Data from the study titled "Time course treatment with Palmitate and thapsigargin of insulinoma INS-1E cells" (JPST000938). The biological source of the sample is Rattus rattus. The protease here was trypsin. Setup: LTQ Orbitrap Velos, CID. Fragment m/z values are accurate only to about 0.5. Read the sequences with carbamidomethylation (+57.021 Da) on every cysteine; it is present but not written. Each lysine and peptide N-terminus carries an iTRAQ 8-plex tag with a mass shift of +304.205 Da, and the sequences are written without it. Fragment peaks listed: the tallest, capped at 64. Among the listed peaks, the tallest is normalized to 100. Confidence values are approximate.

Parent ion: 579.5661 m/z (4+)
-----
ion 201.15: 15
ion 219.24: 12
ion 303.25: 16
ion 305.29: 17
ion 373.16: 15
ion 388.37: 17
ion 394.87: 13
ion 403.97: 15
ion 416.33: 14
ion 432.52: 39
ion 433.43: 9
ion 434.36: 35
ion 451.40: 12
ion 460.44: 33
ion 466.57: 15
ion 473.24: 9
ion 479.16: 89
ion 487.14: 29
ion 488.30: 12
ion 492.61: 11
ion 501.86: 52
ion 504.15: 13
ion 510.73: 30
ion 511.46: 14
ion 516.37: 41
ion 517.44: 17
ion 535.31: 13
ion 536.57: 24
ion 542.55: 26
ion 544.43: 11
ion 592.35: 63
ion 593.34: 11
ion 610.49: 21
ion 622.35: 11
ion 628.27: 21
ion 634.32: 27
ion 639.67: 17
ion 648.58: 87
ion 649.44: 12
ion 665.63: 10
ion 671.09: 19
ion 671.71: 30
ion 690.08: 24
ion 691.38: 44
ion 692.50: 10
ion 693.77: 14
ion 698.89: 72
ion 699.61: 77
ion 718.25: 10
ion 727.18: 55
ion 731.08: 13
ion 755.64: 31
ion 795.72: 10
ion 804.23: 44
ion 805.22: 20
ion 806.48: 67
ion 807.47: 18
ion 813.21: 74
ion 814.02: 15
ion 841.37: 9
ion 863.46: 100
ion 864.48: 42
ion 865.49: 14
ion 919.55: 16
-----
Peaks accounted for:
303.25,y2
416.33,y3
432.52,y7²⁺
434.36,b1
501.86,b7-H2O²⁺
510.73,b7²⁺
535.31,b2
592.35,b3
593.34,b3 iso1
634.32,y5
648.58,y8²⁺
691.38,b4
692.50,b4 iso1
698.89,y9²⁺
727.18,b8²⁺
755.64,y10²⁺
806.48,b5
807.47,b5 iso1
813.21,y11²⁺
863.46,y7
864.48,y7 iso1
919.55,b6
Candidate: ETGVDLTKDNM(ox)ALQR (99%)
Elemental formula: C83[13C]14H167N27[15N]2O33S | Matched intensity: 52% | Bonds covered: 11 of 14 | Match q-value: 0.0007 | Source protein: Stress-70 protein, mitochondrial (Hspa9, P48721) | Observed mass: 2314.235 Da | Residues whose order the peaks leave open: D9-N10, M11-A12, Q14-R15